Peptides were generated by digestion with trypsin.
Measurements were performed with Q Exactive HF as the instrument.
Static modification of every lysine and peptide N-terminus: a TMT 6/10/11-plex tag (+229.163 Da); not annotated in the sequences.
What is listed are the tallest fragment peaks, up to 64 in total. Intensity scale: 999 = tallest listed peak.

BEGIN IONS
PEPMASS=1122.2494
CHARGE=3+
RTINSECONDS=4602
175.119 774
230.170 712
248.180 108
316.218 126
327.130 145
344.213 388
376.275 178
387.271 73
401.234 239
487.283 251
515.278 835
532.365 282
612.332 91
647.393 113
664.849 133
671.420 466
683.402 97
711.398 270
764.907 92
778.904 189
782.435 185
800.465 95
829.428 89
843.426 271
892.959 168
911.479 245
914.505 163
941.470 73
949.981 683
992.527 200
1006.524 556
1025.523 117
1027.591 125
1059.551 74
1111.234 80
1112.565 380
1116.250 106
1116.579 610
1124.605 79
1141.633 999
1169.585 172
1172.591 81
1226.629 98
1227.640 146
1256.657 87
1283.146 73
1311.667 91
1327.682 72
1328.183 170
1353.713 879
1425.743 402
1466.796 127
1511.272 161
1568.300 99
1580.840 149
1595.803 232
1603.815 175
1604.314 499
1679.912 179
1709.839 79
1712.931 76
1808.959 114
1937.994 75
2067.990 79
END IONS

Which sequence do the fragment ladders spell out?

Charge 3+ and m/z 1122.2494 put the neutral mass of the precursor at 3363.726 Da.

The y ions, taken from the C-terminus, build up from water plus a proton (19.018):
y1 175.119: +156.101 = R
y3 387.271: +212.152 = perhaps L/I + V (order unknown)
y? 671.420: +284.149 = perhaps Q + R (order unknown)
y? 800.465: +129.045 = E
y? 914.505: +114.040 = N
y? 1027.591: +113.086 = L/I
y? 1141.633: +114.042 = N
y? 1256.657: +115.024 = D
y? 1353.713: +97.056 = P
y? 1466.796: +113.083 = L/I
y? 1580.840: +114.044 = N
y? 1679.912: +99.072 = V
y? 1808.959: +129.047 = E
y? 1937.994: +129.035 = E
Subtract the last y ion from the whole peptide (MH+): 1426.74 = a gap (residues unknown)

For the b series, read from the N-terminus and start from a proton (1.007):
b1 344.213: +343.206 = N with the terminal +229.16
b2 401.234: +57.021 = G
b3 515.278: +114.044 = N
b4 612.332: +97.054 = P
b5 711.398: +99.066 = V
b6 782.435: +71.037 = A
b7 911.479: +129.044 = E
b8 1025.523: +114.044 = N
b9 1172.591: +147.068 = F

Across the two ladders, b 1172.591 to the complement of y 1937.994: 255.16 = perhaps R + V (order unknown)

Result: NGNPVAENF<gap 255.16>EEVNLPDNLNE<gap 284.149><gap 212.152>R, incomplete where a mass is shown. L = Leu or Ile.

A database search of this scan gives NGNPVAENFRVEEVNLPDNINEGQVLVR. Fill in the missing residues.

255.16 Da is RV, whose residues add up to 255.170.
284.149 Da is GQV, whose residues add up to 284.148.
212.152 Da is LV, whose residues add up to 212.152.
The whole peptide comes to 3363.737 Da, against 3363.726 measured.

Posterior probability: 99%
Identified fragments:
175.119,y_1 +R
387.271,y_3 +LV
671.420,y_6 +GQV
800.465,y_7 +E
914.505,y_8 +N
1027.591,y_9 +I
1141.633,y_10 +N
1256.657,y_11 +D
1353.713,y_12 +P
1466.796,y_13 +L
1580.840,y_14 +N
1679.912,y_15 +V
1808.959,y_16 +E
1937.994,y_17 +E
1227.640,y_21²⁺
1327.682,y_23²⁺ +AE
1425.743,y_25²⁺ +PV
1511.272,y_27²⁺ +GN
344.213,b_1 +N
401.234,b_2 +G
515.278,b_3 +N
612.332,b_4 +P
711.398,b_5 +V
782.435,b_6 +A
911.479,b_7 +E
1025.523,b_8 +N
1172.591,b_9 +F
664.849,b_10²⁺ +R
778.904,b_12²⁺ +VE
843.426,b_13²⁺ +E
892.959,b_14²⁺ +V
949.981,b_15²⁺ +N
1006.524,b_16²⁺ +L
1112.565,b_18²⁺ +PD
1169.585,b_19²⁺ +N
1283.146,b_21²⁺ +IN
1124.605,y_10-NH3
1311.667,b_10-NH3
941.470,b_15-NH3²⁺
316.218,a_1
487.283,a_3
683.402,a_5
1116.250,precursor-H2O³⁺
1116.579,precursor-NH3³⁺
327.130,internal PDN
230.170,whole tag
1328.183,y_23²⁺+i